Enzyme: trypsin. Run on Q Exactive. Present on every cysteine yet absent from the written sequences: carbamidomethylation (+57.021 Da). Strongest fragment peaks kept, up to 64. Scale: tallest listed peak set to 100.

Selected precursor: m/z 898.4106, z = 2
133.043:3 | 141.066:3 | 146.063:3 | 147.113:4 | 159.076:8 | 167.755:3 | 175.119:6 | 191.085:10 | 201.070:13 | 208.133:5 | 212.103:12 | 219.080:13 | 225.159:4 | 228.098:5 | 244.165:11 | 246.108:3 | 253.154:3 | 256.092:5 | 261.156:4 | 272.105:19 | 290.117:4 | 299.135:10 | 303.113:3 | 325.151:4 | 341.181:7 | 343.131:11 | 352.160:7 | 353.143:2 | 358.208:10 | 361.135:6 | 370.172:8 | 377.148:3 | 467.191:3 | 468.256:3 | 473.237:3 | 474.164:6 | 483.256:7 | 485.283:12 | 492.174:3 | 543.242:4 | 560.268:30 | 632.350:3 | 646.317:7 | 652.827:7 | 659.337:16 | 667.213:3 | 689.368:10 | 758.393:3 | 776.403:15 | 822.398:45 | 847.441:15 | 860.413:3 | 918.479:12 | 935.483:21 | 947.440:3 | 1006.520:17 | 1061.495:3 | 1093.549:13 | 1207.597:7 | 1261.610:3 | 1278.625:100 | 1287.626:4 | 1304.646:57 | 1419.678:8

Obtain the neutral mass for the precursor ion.
Subtract 1.00728 from the m/z and multiply the result by 2: 1794.807 Da.

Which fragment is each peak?
1304.646 y12, 822.398 y7, 560.268 y5, 935.483 y8, 272.105 b3-H2O, 1006.520 y9, 659.337 y6, 219.080 b2, 1093.549 y10, 201.070 b2-H2O, 212.103 PN internal, 244.165 y2, 191.085 a2, 299.135 PNS internal, 358.208 y3, 370.172 PNSA internal, 1419.678 y13, 159.076 SA internal, 652.827 y12++, 646.317 PNSAIY internal, 1207.597 y11, 483.256 PNSAI internal, 341.181 y3-NH3, 361.135 SASD internal, 474.164 b5-H2O, 228.098 SAS-H2O internal, 290.117 b3, 147.113 y1, 1287.626 y12-NH3, 543.242 y5-NH3, 473.237 y4, 141.066 SA-H2O internal, 246.108 SAS internal, 492.174 b5, 377.148 b4

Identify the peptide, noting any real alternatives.
* MSASDPNSAIYVSDNPK, very strong